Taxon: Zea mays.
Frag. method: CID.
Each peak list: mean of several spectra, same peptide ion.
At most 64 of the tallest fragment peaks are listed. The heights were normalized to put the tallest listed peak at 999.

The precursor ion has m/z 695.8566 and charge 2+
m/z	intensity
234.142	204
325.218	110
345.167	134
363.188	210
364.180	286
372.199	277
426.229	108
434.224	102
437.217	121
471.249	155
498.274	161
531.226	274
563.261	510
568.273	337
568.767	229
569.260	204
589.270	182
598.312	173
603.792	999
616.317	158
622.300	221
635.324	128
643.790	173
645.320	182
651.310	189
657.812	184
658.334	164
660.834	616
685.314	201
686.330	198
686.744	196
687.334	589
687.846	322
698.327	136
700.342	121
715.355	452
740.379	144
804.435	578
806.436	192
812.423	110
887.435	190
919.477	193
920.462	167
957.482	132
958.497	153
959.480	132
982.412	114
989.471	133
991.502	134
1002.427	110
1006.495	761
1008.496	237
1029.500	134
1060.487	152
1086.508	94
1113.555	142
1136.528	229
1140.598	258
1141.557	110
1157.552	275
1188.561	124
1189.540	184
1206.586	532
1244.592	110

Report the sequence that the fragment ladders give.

The precursor at m/z 695.8566 with charge 2+ has a neutral mass of 1389.699 Da.

The y series is read from the C-terminus and starts from water plus a proton (19.018):
y2 234.142: +215.124 = possibly K + S
y3 363.188: +129.046 = E
y4 434.224: +71.036 = A
y5 563.261: +129.037 = E
y7 804.435: +241.174 = possibly K + L/I
y8 919.477: +115.042 = D
y9 1006.495: +87.018 = S
y11 1206.586: +200.091 = possibly A + E
Final y -> MH+: 184.12 = possibly A + L/I

The b-ion series, read from the N-terminus, with a start of 1.007 (one proton):
b? 715.355: +714.348 = an unassigned stretch
b? 957.482: +242.127 = possibly E + L/I, or K + N
b? 1157.552: +200.070 = possibly A + E, or C + P
b? 1244.592: +87.040 = S
What remains between the final b ion and the whole peptide (MH+, less water)? 128.10 = K

The complement of y 804.435 lies 128.08 from b 715.355: K
The complement of y 563.261 lies 113.10 from b 715.355: L/I

Reading, N- to C-terminus: <gap 184.12><gap 200.091>SDKLEAESK (unresolved stretches are given as masses). Each L may be isoleucine.

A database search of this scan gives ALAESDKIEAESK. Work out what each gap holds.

Gap 184.12 -> AL (184.121)
Gap 200.091 -> AE (200.080)
Calculated mass 1389.699 Da; observed 1389.699 Da.

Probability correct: 99%
Fragment ions:
y2 234.142
y3-H2O 345.167
y3 363.188
y4 434.224
y5 563.261
y10²⁺ 568.273
y10²⁺ isotope 568.767
b6-H2O 569.260
y11²⁺ 603.792
y6-H2O 658.334
prec-NH3²⁺ 687.334
prec-NH3²⁺ isotope 687.846
b7-NH3 698.327
b7 715.355
y7 804.435
y8 919.477
b9 957.482
b9 isotope 958.497
y9-NH3 989.471
y9 1006.495
b11 1157.552
y11-H2O 1188.561
y11-NH3 1189.540
y11 1206.586
b12 1244.592